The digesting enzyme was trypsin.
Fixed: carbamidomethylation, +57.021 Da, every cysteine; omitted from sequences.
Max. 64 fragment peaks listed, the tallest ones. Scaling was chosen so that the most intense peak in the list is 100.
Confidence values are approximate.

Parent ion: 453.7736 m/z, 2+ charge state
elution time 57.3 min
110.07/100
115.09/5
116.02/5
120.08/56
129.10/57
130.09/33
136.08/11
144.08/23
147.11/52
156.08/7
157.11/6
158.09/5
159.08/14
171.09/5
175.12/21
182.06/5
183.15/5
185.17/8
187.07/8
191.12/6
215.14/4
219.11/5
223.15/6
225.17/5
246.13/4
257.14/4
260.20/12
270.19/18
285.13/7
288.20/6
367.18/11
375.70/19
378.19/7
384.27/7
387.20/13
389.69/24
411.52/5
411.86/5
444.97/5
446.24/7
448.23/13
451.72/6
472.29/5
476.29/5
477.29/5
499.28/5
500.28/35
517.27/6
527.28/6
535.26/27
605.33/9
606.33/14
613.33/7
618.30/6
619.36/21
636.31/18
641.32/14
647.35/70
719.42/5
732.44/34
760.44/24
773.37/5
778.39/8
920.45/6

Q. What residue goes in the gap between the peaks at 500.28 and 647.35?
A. Between the peaks lies a gap of 147.07, matching phenylalanine (F), for which the residue mass is 147.07.

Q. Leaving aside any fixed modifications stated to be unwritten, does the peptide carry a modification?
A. Nope.

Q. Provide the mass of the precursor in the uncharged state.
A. 905.533 Da; that is (m/z − 1.00728) times 2.

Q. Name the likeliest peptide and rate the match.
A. RTELFLK
Conf.: 85%
Other contenders: something else - 15%

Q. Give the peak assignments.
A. 120.08 Imm-F; 129.10 y1-H2O; 130.09 y1-NH3; 147.11 y1; 260.20 y2; 387.20 b3; 472.29 a4; 500.28 b4; 647.35 b5; 732.44 a6; 760.44 b6